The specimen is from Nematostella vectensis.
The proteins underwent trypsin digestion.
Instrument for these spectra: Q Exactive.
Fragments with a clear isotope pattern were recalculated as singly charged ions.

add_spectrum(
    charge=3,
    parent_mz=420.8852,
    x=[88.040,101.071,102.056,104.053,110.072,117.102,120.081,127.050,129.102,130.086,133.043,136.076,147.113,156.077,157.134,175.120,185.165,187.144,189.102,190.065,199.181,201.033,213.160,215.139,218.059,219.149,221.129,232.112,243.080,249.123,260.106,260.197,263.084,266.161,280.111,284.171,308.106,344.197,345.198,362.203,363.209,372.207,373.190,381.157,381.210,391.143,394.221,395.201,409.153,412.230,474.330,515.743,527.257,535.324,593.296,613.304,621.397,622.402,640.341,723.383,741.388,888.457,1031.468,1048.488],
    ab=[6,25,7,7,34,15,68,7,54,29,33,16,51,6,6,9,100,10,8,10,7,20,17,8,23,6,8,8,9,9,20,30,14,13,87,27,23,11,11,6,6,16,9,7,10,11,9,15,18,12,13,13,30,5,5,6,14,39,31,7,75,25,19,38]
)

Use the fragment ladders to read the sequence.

With a charge of 3+, the precursor at m/z 420.8852 amounts to 1259.634 Da as a neutral molecule.

y series (read from the C-terminus; start 19.018, water plus a proton):
y1 147.113: +128.095 = K
y2 284.171: +137.058 = H
y3 412.230: +128.059 = Q
y4 527.257: +115.027 = D
y5 640.341: +113.084 = L/I
y6 741.388: +101.047 = T
y7 888.457: +147.069 = F
y8 1048.488: +160.031 = C(+57.02)
From the last y ion to the whole peptide (MH+): 212.15 = a gap that may be L/I + V (this step gives no order)

Start at 1.007 (a proton) and follow the b series from the N-terminus:
b2 213.160: +212.153 = a gap that may be L/I + V (this step gives no order)
b3 373.190: +160.030 = C(+57.02)

From these steps alone: [212.153]C(cam)FTLDQHK. I and L are not distinguished.

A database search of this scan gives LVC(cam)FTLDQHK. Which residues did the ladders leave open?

212.153 Da is LV, whose residues add up to 212.152.
Total: 1259.633 Da calculated, 1259.634 Da from the precursor.

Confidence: confident
Fragment assignments: 147.11 -> y(1)+, 284.17 -> y(2)+, 412.23 -> y(3)+, 527.26 -> y(4)+, 640.34 -> y(5)+, 741.39 -> y(6)+, 888.46 -> y(7)+, 1048.49 -> y(8)+, 213.16 -> b(2)+, 373.19 -> b(3)+, 129.10 -> y(1)-H2O+, 130.09 -> y(1)-NH3+, 266.16 -> y(2)-H2O+, 394.22 -> y(3)-H2O+, 395.20 -> y(3)-NH3+, 723.38 -> y(6)-H2O+, 1031.47 -> y(8)-NH3+, 515.74 -> y(8)-H2O++, 185.17 -> a(2)+, 345.20 -> a(3)+, 187.14 -> internal-TL-CO, 215.14 -> internal-TL, 221.13 -> internal-FT-CO, 232.11 -> internal-VC(cam)-CO, 249.12 -> internal-FT, 260.11 -> internal-VC(cam), 280.11 -> internal-C(cam)F-CO, 308.11 -> internal-C(cam)F, 391.14 -> internal-C(cam)FT-H2O, 409.15 -> internal-C(cam)FT, 88.04 -> immonium D, 101.07 -> immonium Q, 110.07 -> immonium H, 120.08 -> immonium F, 133.04 -> immonium C(cam)